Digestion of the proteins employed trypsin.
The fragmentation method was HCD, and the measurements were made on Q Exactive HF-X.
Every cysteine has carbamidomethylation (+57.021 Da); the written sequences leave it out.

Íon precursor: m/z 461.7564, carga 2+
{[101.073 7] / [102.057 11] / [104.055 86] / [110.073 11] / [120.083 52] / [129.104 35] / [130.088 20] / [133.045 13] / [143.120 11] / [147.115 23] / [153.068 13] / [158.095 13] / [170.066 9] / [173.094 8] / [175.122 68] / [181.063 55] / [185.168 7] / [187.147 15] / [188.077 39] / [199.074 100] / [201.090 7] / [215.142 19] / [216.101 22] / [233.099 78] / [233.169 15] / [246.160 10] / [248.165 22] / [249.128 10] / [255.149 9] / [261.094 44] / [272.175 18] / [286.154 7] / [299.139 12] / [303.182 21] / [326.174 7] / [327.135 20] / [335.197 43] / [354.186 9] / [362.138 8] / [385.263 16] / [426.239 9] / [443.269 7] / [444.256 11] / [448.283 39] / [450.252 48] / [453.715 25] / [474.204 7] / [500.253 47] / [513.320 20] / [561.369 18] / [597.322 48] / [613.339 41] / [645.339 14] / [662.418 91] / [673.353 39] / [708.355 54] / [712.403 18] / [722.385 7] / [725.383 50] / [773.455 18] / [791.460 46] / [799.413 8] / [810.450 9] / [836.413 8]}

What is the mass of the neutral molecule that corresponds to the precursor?
The m/z less the proton mass (1.00728), all multiplied by 2, is 921.498 Da.

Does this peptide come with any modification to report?
The answer is no.

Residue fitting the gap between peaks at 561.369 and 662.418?
The spacing comes out at 101.049. That corresponds to threonine (T), residue mass 101.048.

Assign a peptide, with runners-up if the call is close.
{"METILSTK": "very strong"}

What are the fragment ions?
- 662.418: y6
- 104.055: Imm-M
- 233.099: a2
- 791.460: y7
- 261.094: b2
- 335.197: y3
- 448.283: y4
- 129.104: y1-H2O
- 147.115: y1
- 248.165: y2
- 130.088: y1-NH3
- 773.455: y7-H2O
- 561.369: y5
- 102.057: Imm-E
Probably co-isolated: VREDIVCQLPR/3 at m/z 462.26, with y1 175.122, y2 272.175, y3 385.263, b4 500.253, y4 513.320, b5 613.339, y5 673.353, b6 712.403